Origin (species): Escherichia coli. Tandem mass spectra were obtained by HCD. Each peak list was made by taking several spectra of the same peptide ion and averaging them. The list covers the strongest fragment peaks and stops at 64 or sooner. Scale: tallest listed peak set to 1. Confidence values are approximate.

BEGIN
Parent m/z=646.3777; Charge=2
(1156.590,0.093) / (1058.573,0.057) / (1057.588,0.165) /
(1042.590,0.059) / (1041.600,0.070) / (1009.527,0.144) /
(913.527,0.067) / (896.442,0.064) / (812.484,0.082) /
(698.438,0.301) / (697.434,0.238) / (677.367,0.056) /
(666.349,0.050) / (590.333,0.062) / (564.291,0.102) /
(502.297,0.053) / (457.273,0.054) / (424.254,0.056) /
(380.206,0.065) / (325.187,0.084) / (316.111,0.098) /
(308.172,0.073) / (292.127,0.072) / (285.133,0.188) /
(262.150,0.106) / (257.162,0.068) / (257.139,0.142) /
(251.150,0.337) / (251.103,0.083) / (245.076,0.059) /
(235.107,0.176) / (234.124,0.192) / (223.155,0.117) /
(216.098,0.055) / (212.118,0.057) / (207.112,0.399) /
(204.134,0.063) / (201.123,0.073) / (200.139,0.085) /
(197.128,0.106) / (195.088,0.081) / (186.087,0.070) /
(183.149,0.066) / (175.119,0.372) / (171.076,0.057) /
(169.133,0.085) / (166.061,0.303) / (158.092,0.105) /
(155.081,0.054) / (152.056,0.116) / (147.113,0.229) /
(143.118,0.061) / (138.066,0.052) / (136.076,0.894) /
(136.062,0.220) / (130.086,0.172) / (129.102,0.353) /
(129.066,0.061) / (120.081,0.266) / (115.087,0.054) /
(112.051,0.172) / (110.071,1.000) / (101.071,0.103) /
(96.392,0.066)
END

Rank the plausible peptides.
IHGAANILNLQK
Certainty: 99%

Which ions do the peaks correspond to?
110.071 [immonium H] | 129.102 [y1-H2O] | 251.150 [b2] | 147.113 [y1] | 130.086 [y1-NH3] | 223.155 [a2] | 101.071 [immonium Q] | 564.291 [b6] | 308.172 [b3] | 1041.600 [y10] | 257.162 [y2-H2O] | 1042.590 [y10 13C] | 677.367 [b7] | 457.273 [y8++] | 502.297 [y4]

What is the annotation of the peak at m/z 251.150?
m/z 251.150 represents b2, namely the first 2 residues (IH), charge 1+.

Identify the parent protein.
Sensor protein EvgS (evgS, P30855), residues 1139 to 1150.

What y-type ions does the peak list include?
y1, y4, y8 and y10.

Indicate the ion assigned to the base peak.
The identity of the m/z 110.071 peak is immonium H: the immonium ion of histidine.